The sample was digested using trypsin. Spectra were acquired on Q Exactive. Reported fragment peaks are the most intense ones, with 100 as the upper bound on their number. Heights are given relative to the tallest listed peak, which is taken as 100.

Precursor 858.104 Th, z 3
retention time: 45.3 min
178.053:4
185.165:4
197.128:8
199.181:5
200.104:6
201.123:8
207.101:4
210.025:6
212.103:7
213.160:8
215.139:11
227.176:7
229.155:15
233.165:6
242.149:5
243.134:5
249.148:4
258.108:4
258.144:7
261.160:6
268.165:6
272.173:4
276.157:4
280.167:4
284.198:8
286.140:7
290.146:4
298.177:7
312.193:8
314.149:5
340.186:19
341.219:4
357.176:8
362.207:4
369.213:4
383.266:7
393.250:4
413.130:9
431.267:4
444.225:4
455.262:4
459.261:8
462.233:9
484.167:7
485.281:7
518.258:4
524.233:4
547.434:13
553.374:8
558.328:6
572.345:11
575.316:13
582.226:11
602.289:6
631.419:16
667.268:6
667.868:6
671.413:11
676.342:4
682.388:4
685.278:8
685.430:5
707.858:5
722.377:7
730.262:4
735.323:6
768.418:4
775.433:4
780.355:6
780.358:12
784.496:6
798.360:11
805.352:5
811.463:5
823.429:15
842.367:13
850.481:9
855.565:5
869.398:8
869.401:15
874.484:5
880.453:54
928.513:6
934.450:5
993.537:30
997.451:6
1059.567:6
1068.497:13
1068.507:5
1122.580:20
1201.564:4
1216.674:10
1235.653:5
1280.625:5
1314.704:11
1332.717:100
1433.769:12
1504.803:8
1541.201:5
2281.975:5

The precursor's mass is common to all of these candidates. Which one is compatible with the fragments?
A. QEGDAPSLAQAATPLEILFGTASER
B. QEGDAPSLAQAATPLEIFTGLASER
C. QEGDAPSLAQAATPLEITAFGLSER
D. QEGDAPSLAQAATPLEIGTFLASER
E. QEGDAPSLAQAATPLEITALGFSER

Candidate D: QEGDAPSLAQAATPLEIGTFLASER. Match counts for b and y ions: 14 for A, 15 for B, 13 for C, 17 for D and 13 for E.

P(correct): 99%
Explained peaks: y4 (462.233), y5 (575.316), y6 (722.377), y7 (823.429), y8 (880.453), y9 (993.537), y10 (1122.580), y11 (1235.653), y12 (1332.717), y13 (1433.769), y14 (1504.803), b2 (258.108), b7 (685.278), b8 (798.360), b9 (869.401), b10 (997.451), b11 (1068.497), y4-H2O (444.225), y12-H2O (1314.704), b4-NH3 (413.130), b5-NH3 (484.167), b7-H2O (667.268), b8-H2O (780.355), internal AQ (200.104), internal SL (201.123), internal LE-CO (215.139), internal FL-CO (233.165), internal LE (243.134), internal FL (261.160), internal PSL-H2O (280.167), internal PSL (298.177), internal TPL (312.193), internal PLE (340.186), internal TFL (362.207), internal APSL (369.213)